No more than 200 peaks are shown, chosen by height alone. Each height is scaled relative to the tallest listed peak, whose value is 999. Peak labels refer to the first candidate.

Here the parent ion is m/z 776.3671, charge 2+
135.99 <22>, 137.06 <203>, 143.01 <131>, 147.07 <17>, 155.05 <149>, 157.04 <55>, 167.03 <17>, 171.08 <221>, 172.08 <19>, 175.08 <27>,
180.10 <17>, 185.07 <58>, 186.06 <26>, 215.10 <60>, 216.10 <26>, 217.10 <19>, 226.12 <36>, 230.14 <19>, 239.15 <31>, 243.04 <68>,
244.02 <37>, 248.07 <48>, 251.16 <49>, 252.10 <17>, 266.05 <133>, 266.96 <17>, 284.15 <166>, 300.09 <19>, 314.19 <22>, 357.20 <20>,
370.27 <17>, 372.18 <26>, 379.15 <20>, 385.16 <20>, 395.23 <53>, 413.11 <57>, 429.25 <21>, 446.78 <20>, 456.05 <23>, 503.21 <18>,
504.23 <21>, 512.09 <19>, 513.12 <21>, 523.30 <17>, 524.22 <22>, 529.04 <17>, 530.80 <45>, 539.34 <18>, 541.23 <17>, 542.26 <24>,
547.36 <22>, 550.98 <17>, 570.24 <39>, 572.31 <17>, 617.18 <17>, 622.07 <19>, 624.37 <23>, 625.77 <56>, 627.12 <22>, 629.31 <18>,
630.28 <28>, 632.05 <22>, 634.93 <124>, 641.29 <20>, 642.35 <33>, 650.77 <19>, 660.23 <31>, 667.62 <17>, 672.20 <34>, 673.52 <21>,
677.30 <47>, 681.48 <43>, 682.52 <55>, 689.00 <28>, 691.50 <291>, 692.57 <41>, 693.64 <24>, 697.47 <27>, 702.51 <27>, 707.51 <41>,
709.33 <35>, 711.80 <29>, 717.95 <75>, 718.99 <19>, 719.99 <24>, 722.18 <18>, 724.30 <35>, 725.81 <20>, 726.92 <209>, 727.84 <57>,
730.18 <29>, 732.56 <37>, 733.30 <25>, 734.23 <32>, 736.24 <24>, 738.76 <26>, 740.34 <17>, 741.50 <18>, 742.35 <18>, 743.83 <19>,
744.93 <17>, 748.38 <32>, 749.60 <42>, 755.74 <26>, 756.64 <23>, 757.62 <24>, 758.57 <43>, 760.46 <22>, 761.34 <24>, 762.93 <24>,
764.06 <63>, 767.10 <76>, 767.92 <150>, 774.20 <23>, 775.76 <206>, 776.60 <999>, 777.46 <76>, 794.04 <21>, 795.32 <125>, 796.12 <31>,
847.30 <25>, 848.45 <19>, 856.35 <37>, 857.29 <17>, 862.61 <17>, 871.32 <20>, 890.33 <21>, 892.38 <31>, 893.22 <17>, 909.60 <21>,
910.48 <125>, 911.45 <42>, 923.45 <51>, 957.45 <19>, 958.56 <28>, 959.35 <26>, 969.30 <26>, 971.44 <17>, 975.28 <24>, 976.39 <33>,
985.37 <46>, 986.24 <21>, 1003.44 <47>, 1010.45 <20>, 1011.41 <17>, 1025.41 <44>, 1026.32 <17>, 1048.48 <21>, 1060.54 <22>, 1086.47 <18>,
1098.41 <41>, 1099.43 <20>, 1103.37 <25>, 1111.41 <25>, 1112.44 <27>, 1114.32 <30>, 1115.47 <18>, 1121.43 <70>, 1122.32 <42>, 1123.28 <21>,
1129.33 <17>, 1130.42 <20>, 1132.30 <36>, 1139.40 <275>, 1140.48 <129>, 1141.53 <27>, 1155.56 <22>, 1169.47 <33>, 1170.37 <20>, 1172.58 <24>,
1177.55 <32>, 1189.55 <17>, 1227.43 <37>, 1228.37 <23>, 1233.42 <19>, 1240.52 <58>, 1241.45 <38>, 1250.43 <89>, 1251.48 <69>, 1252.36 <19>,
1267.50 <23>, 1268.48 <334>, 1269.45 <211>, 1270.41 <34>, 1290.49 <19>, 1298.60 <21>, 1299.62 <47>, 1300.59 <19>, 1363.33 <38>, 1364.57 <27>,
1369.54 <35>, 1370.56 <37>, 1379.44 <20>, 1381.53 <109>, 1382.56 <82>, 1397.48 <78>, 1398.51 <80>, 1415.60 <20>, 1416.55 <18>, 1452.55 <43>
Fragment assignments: 1268.48 y10, 691.50 y11^2+, 1139.40 y9, 171.08 b2, 1269.45 y10 isotope, 726.92 y12^2+, 137.06 y1-H2O, 284.15 y2 or b3, 155.05 y1, 266.05 y2-H2O or b3-H2O, 143.01 a2, 1140.48 y9 isotope, 795.32 y6, 910.48 y7, 634.93 y10^2+ or b11^2+, 1381.53 y11, 1250.43 y10-H2O or b11-H2O, 1382.56 y11 isotope, 1398.51 b12 isotope, 1397.48 b12, 1240.52 a11, 395.23 b4-H2O, 923.45 b8, 1025.41 y8, 1452.55 y12, 911.45 y7 isotope, 1369.54 a12, 642.35 b6, 796.12 y6 isotope, 892.38 y7-H2O, 542.26 y4, 524.22 y4-H2O, 1379.44 b12-H2O, 1010.45 b9, 385.16 a4, 629.31 y5, 740.34 b7-NH3, 1026.32 y8 isotope, 893.22 y7-H2O isotope
Interpretation: VALENDDR[Label:13C(6)15N(4)]SEEEK[Label:13C(6)15N(2)]
P(correct): 99%
Mods: a heavy SILAC label on R8 and a heavy SILAC label on K13
Theoretical neutral mass: 1550.7179 Da
Error: +1.1 ppm
Share of listed intensity explained: 39%
Protein's organism: Homo sapiens
Residues whose order the peaks leave open: none

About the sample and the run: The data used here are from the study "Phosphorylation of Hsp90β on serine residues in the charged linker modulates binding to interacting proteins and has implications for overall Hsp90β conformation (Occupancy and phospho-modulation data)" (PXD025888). The sample was prepared from Homo sapiens. Instrument | Orbitrap Fusion. Fragment m/z values are accurate only to about 0.5.